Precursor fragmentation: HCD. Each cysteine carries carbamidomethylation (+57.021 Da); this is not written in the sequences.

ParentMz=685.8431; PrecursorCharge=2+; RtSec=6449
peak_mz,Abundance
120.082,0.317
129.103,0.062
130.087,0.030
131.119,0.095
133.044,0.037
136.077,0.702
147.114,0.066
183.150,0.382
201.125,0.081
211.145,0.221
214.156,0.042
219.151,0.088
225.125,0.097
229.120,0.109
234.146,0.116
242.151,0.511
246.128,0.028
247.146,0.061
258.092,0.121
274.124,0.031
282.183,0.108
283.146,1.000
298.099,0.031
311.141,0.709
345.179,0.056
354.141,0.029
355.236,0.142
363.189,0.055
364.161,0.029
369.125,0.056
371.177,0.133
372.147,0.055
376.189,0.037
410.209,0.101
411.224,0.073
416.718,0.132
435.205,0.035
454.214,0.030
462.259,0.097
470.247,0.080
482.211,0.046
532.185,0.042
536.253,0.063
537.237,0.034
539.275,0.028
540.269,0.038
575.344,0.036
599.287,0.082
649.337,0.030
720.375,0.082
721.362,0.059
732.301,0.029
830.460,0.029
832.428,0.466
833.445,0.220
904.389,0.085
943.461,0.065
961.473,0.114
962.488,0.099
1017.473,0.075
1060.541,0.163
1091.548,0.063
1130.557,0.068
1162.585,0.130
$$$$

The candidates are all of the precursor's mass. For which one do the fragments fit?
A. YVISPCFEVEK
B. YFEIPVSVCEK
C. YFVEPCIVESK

The answer is C. Count of matched b and y ions: 1 for A, 4 for B and 11 for C.

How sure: 99%
Peak labels:
y1 147.114
y2 234.146
y3 363.189
y4 462.259
y5 575.344
y7 832.428
y7²⁺ 416.718
y8 961.473
y9 1060.541
b2 311.141
b3 410.209
y1-H2O 129.103
y1-NH3 130.087
y3-H2O 345.179
y8-H2O 943.461
a2 283.146
internal VE-CO 201.125
internal FV-CO 219.151
internal VE 229.120
internal CI-CO 246.128
internal FV 247.146
internal PC 258.092
internal CI 274.124
internal PCI 371.177
internal FVE 376.189
internal PCIV 470.247
internal PCIVE 599.287
imm. F 120.082
imm. C(cam) 133.044
imm. Y 136.077
Apparently also in the isolation window: IQIIATSLCHTD, 2+, precursor 686.36. Ions: b2 242.151, b3 355.236, y4 532.185, y6 732.301, y8 904.389, y9 1017.473, y10 1130.557